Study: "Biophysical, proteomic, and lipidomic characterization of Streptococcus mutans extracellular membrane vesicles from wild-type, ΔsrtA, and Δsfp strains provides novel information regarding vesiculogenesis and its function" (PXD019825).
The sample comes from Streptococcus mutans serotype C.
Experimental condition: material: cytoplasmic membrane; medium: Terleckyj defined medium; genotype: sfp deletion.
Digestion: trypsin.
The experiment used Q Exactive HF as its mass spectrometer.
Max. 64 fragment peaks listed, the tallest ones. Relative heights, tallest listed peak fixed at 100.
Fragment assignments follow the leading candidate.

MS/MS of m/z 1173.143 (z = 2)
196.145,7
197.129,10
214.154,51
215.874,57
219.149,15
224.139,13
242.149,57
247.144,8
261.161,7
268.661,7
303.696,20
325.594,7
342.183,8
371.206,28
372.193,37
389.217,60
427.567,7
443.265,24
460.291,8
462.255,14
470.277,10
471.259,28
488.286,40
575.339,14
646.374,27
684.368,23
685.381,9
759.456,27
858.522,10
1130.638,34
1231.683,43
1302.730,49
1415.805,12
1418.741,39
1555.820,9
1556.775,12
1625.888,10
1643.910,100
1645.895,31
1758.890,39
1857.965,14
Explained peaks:
462.255 y(4)+
575.339 y(5)+
646.374 y(6)+
759.456 y(7)+
858.522 y(8)+
1130.638 y(12)+
1231.683 y(13)+
1302.730 y(14)+
1415.805 y(15)+
1643.910 y(17)+
242.149 b(2)+
389.217 b(3)+
488.286 b(4)+
1625.888 y(17)-H2O+
224.139 b(2)-H2O+
371.206 b(3)-H2O+
372.193 b(3)-NH3+
470.277 b(4)-H2O+
471.259 b(4)-NH3+
684.368 b(6)-H2O+
214.154 a(2)+
460.291 a(4)+
219.149 int. FV-CO
247.144 int. FV
261.161 int. IF
342.183 int. PML
Top hit: QIFVVDPMLATGGSAVLAIDSLK [99%]
Modifications: none | Elemental formula: C106H177N25O32S | Cleavages seen: 13 of 22 | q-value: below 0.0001 | Protein's organism: Streptococcus mutans | Measured neutral mass: 2344.271 Da